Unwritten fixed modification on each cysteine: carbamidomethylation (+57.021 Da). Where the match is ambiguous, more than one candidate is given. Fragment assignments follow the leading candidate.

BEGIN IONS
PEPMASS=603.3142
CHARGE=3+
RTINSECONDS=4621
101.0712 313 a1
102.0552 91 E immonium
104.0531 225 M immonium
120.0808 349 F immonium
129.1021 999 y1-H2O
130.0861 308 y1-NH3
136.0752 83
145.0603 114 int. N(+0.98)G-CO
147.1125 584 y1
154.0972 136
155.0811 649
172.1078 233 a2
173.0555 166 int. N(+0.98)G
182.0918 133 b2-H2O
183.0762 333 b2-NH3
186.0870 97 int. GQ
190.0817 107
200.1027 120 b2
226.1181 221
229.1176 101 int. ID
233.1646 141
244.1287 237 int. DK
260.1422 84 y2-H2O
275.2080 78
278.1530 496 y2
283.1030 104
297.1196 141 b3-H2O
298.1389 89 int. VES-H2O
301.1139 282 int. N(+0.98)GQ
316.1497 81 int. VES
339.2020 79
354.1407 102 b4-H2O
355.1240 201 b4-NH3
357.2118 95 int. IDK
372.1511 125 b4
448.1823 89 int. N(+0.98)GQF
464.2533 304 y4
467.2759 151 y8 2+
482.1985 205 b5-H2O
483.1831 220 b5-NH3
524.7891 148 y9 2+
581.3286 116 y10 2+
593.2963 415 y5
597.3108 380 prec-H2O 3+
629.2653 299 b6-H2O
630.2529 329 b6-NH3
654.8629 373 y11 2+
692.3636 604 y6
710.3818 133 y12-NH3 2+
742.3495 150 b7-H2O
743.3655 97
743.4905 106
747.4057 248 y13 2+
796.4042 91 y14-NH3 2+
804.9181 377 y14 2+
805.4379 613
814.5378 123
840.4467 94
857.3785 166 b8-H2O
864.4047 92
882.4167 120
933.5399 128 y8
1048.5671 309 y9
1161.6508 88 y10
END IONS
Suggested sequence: QAN(+0.98)GQFIDKLVESVMK, probability 0.99
PTMs: deamidation on N3
Molecular formula: C79H130N20O26S
Calculated mass: 1806.9186 Da
Error: +1.2 ppm
Protein match: A-kinase anchor protein 4 (AKAP4, Q5JQC9)
Location: 691-706

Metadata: Sample from Homo sapiens. Sample details: material: ejaculated spermatozoa. Proteins were digested with trypsin. Precursors were fragmented using HCD.